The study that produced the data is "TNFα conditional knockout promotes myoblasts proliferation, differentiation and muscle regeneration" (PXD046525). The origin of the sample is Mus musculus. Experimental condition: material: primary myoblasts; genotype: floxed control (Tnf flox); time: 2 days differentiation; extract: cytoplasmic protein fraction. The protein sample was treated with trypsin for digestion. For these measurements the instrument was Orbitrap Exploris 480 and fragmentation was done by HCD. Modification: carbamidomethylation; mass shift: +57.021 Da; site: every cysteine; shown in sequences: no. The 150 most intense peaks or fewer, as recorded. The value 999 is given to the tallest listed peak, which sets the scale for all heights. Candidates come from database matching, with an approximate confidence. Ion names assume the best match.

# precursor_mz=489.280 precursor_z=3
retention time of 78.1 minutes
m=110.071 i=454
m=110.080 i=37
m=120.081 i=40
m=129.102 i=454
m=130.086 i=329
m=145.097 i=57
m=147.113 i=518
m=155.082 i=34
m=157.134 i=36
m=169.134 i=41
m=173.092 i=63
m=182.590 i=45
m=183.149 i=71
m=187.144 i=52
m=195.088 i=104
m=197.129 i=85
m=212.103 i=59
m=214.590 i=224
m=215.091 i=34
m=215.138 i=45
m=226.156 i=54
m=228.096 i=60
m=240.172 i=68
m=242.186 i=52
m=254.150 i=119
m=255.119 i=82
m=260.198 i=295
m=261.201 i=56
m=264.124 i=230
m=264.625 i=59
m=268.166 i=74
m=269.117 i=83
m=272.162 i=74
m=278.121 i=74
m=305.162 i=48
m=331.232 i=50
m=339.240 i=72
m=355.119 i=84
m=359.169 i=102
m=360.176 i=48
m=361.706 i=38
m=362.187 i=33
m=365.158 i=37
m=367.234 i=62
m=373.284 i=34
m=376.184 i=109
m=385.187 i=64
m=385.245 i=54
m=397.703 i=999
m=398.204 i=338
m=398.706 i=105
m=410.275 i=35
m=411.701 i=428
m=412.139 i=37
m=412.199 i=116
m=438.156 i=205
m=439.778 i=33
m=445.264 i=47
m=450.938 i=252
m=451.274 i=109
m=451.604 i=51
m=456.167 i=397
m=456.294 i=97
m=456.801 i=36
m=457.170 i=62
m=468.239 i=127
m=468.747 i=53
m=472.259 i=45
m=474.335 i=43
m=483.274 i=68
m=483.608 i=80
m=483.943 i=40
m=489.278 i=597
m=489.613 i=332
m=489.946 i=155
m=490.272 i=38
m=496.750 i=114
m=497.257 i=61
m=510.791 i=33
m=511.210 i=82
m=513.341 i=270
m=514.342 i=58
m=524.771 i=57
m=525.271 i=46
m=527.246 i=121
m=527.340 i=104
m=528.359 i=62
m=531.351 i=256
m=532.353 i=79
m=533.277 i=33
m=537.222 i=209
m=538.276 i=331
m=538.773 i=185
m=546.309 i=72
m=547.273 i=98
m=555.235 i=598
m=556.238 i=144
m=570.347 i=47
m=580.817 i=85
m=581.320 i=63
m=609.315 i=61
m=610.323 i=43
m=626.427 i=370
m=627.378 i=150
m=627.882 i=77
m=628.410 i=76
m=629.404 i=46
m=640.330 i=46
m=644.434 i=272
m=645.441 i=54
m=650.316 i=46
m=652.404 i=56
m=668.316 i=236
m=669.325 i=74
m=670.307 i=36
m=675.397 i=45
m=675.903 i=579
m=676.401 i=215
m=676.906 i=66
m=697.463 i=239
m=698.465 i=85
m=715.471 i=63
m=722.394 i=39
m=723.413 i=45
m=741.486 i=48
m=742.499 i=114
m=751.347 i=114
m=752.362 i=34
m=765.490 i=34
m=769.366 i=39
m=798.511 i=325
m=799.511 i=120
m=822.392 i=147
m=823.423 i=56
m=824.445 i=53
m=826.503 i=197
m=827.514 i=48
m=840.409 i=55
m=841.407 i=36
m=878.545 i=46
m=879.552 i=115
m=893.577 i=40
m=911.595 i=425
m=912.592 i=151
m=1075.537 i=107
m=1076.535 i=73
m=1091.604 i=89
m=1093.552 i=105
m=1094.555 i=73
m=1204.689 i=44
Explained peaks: y1+ +K (147.11) | y2+ +L (260.20) | y3+ +I (373.28) | y3++ (187.14) | y4+ +T (474.34) | y5+ +G (531.35) | y6+ +L (644.43) | y7+ +A (715.47) | y8+ +T(-h2o) (798.51) | y9+ +L (911.60) | y9++ (456.29) | b2+ +HG (195.09) | b3+ +C (355.12) | b4+ +T (456.17) | b5+ +V (555.24) | b5++ (278.12) | b6+ +L (668.32) | b7+ +T(-h2o) (751.35) | b7++ (376.18) | b8+ +A (822.39) | b8++ (411.70) | b9++ +L (468.24) | b10++ +G (496.75) | b11+ +T (1093.55) | b11++ (547.27) | y1-H2O+ (129.10) | y1-NH3+ (130.09) | y2-H2O+ (242.19) | y5-H2O+ (513.34) | y6-H2O+ (626.43) | y7-H2O+ (697.46) | y9-H2O+ (893.58) | y12-H2O++ (627.38) | b4-H2O+ (438.16) | b5-H2O+ (537.22) | b5-H2O++ (269.12) | b6-H2O+ (650.32) | b11-H2O+ (1075.54) | b11-H2O++ (538.28) | prec-H2O+++ (483.27) | prec-NH3+++ (483.61) | prec+++ (489.28) | T(-h2o)A internal (155.08) | LT(-h2o)-CO internal (169.13) | LT(-h2o) internal (197.13) | TI internal (215.14) | LGT-H2O internal (254.15) | LT(-h2o)A internal (268.17) | LGT internal (272.16) | VLT(-h2o)A internal (367.23) | LGTI internal (385.25) | imm. H (110.07) | y2+ isotope (261.20) | b8++ isotope (412.20) | b4+ isotope (457.17) | prec-NH3+++ isotope (483.94) | prec+++ isotope (489.61) | prec+++ 2nd isotope (489.95) | y5-H2O+ isotope (514.34) | y5+ isotope (532.35) | b11-H2O++ isotope (538.77) | b5+ isotope (556.24) | y12-H2O++ isotope (627.88) | y6+ isotope (645.44) | b6+ isotope (669.33) | y7-H2O+ isotope (698.47) | y8+ isotope (799.51) | y9+ isotope (912.59) | b11-H2O+ isotope (1076.54) | b11+ isotope (1094.56)
Candidates, best first:
1. HGCTVLT(-h2o)ALGTILK | 0.75
Precursor neutral mass: 1464.818 Da